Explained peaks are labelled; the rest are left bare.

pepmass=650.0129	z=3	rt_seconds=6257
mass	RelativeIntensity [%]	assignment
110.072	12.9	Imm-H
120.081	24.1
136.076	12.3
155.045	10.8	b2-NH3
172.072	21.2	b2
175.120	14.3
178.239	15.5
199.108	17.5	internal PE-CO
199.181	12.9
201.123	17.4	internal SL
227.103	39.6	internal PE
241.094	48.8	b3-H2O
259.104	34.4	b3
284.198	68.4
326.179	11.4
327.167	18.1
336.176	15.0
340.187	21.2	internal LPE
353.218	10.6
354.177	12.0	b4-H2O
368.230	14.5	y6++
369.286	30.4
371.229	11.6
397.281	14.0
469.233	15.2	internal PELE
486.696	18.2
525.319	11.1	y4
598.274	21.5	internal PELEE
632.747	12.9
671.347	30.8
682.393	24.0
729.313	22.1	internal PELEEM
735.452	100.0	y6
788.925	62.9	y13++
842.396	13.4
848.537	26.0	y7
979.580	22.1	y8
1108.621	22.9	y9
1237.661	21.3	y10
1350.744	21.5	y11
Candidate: GNSLPELEEMLPLLQHK [99%]
Modifications: none; Molecular formula: C86H142N22O27S; Matched intensity: 63%; Backbone bonds with an ion: 10 of 16; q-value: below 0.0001; Neutral mass: 1947.017 Da

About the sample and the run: Sample: Moorella thermoacetica ATCC 39073. The protein sample was treated with trypsin for digestion. Note that the data were acquired on Orbitrap Fusion Lumos with HCD fragmentation.